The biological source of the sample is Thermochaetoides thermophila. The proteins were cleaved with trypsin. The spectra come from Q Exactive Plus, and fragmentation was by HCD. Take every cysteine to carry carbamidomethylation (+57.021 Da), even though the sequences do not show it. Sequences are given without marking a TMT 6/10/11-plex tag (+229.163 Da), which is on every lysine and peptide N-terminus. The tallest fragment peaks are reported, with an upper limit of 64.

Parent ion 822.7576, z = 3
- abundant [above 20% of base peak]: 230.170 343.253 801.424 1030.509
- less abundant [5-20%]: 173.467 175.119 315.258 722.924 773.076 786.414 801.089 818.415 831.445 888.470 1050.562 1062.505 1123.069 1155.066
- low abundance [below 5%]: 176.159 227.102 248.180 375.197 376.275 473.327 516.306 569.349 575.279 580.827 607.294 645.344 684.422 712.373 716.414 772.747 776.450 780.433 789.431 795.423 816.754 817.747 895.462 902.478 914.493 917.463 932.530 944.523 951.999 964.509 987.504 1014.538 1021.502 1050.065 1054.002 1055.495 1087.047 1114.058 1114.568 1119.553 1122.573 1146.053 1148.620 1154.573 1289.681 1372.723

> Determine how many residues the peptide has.
Residue count: 17.

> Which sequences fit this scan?
LPEFDAQM(+15.99)EEVKAEAER
Match confidence: very high, 99%

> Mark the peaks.
prec-CH4SO+++ at 801.424, y16-CH4SO++ at 1030.509, b1 at 343.253, tag ion at 230.170, y16++ at 1062.505, y12-CH4SO++ at 786.414, b5 at 831.445, a1 at 315.258, y12++ at 818.415, y1 at 175.119, y3 at 375.197, prec-H2O+++ at 816.754, y16-NH3++ at 1054.002, b3 at 569.349, y7++ at 516.306, y8++ at 580.827, b6 at 902.478, y6 at 932.530, y10-CH4SO at 1372.723, y5 at 575.279, y9 at 1289.681, b4 at 716.414, y9++ at 645.344

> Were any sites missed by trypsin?
1, located after K12.

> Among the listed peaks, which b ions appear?
b1, b3, b4, b5 and b6.

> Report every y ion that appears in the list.
y1, y3, y5, y6, y7, y8, y9, y12 and y16.

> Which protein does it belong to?
Homoserine dehydrogenase (CTHT_0043810, G0S8X8, Chaetomium thermophilum), residues 269 to 285.